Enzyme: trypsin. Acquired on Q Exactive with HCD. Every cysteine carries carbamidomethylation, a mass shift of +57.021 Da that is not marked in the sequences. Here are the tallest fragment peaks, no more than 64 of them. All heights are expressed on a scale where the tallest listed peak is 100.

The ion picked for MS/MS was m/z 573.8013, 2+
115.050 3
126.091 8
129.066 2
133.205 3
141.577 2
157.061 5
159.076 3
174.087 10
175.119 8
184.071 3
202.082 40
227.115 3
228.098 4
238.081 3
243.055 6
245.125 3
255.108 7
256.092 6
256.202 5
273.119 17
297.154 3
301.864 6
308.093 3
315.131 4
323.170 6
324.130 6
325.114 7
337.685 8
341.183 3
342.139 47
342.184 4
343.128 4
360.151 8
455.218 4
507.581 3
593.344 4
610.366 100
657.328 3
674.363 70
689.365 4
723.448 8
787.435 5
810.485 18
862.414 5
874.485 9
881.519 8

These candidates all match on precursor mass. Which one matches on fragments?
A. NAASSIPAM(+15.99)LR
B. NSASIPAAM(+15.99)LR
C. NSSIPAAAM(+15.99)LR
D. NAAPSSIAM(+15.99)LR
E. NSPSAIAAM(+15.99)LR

Option B, NSASIPAAM(+15.99)LR. Ion matches (b and y): 1 for A, 7 for B, 2 for C, 1 for D and 2 for E.

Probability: 0.99
Labelled peaks:
- 175.119: y1
- 674.363: y6
- 337.685: y6++
- 874.485: y8
- 202.082: b2
- 273.119: b3
- 360.151: b4
- 610.366: y6-CH4SO
- 723.448: y7-CH4SO
- 810.485: y8-CH4SO
- 881.519: y9-CH4SO
- 184.071: b2-H2O
- 255.108: b3-H2O
- 256.092: b3-NH3
- 342.139: b4-H2O
- 174.087: a2
- 245.125: a3
- 159.076: int(SA)